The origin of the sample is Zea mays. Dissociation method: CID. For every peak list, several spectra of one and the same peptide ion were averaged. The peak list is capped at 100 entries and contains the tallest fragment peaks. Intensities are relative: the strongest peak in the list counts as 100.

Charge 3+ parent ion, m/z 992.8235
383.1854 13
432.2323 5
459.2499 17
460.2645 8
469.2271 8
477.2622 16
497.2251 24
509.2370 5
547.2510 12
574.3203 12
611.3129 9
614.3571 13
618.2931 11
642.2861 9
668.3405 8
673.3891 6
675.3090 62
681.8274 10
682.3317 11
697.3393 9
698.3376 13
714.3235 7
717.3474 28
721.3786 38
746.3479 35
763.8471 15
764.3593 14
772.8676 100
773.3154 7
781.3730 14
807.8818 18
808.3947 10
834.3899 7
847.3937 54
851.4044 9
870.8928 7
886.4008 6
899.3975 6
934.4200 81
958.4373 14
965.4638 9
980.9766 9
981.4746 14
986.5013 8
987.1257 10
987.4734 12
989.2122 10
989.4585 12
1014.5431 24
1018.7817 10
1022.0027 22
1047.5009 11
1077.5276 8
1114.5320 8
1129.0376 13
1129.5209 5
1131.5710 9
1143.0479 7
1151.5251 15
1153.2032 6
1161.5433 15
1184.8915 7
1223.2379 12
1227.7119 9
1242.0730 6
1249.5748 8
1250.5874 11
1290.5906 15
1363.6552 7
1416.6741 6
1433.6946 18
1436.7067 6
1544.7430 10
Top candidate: IVTYPFPC[Carbamidomethyl]VDGLAPGVENLSTAGADAWR (confidence 99%)
Modifications: carbamidomethylation on C8
Monoisotopic mass: 2975.4487 Da
Explained intensity: 51%
Cleavages seen: 17 of 27
Order not shown by the fragments: I1-Y4, P7-V9, D10-G11, P14-V16, A26-R28
Identified fragments:
383.1854: internal PGVE
432.2323: y3
459.2499: b4-H2O
477.2622: b4
497.2251: internal PGVEN
509.2370: internal TYPF
547.2510: y4
574.3203: b5
618.2931: y5
642.2861: internal PC[Carbamidomethyl]VDGL
675.3090: y6
721.3786: b6
746.3479: y7
763.8471: y15-NH3(2+)
764.3593: y15-NH3(2+) isotope
807.8818: y16(2+)
808.3947: y16(2+) isotope
847.3937: y8
934.4200: y9
987.1257: p-NH3(3+)
987.4734: p-NH3(3+) isotope
1047.5009: y10
1077.5276: b9
1161.5433: y11
1242.0730: y24-NH3(2+)
1249.5748: b11
1250.5874: y24(2+)
1290.5906: y12
1433.6946: b13